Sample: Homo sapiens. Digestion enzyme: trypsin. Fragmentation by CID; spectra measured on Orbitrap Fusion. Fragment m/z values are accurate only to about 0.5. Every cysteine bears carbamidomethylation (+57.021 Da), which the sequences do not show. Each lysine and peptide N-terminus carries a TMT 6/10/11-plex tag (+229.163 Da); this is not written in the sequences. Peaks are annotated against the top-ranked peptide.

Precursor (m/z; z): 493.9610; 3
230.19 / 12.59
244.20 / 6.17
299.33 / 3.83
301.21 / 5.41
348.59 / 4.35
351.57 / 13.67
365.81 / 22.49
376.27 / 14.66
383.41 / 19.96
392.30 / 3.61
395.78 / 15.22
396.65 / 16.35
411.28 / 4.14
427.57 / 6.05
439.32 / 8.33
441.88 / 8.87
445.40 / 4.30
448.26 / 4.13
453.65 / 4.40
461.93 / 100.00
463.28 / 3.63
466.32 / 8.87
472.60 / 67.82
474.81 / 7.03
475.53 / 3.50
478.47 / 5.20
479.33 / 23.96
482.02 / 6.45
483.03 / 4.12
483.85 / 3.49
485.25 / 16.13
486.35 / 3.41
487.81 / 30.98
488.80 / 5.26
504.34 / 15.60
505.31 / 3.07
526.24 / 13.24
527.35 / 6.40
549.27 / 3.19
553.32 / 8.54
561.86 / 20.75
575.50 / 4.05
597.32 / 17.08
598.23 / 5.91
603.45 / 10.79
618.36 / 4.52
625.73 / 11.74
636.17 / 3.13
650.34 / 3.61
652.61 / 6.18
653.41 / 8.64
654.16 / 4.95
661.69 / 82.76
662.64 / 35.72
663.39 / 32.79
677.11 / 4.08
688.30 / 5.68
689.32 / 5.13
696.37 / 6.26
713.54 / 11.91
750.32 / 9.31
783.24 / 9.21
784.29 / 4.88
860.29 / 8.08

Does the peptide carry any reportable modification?
None.

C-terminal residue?
Residue: lysine (K).

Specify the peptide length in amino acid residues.
8 residues.

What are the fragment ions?
b3++: 301.21
b4++: 365.81
y1+: 376.27
b5++: 439.32
y2+: 504.34
y2+ M+1: 505.31
y7++: 575.50
y3+: 603.45

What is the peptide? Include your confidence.
#1 TRNEFVQK | high

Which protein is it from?
Protein polybromo-1 (PBRM1, Q86U86), residues 147 to 154.

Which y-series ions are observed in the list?
y1, y2, y3 and y7.

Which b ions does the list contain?
b3, b4 and b5.